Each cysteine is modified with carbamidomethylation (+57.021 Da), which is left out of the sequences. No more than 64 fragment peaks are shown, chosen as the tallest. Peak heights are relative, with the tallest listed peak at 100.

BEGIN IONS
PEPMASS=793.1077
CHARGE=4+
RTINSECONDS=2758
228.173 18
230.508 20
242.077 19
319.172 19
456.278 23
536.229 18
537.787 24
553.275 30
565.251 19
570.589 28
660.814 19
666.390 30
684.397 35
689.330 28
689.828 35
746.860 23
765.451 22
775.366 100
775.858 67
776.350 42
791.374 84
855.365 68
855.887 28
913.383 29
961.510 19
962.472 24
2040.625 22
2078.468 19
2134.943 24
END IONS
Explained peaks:
* 319.172 = y3
* 456.278 = b4
* 537.787 = y10++
* 553.275 = y5
* 570.589 = y16+++
* 660.814 = y12++
* 666.390 = b6-H2O
* 684.397 = b6
* 689.330 = y13++
* 689.828 = y13++ iso1
* 746.860 = y14++
* 765.451 = b7-H2O
* 775.366 = y15++
* 791.374 = y7
* 855.365 = y16++
Candidate sequences:
- EVVKEVVTSDDGSDCGDGMDLGLTHSFSGR	90%
Modified residues: only the fixed ones; Formula: C129H205N37O52S2; Precursor error: +1.3 ppm; Order not fixed by the main ion series: E1-K4, E5-V6, V7-D14, M19-D20, L21-L23, T24-H25, S26-F27, S28-R30

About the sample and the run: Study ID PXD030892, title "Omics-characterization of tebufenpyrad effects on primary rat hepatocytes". The origin of the sample is Rattus norvegicus. Recorded for this sample: treatment: vehicle (DMSO); dose: 0 µM (1% DMSO); time: 24 h. Proteolysis was carried out with trypsin. Mass spectrometer used: Q Exactive.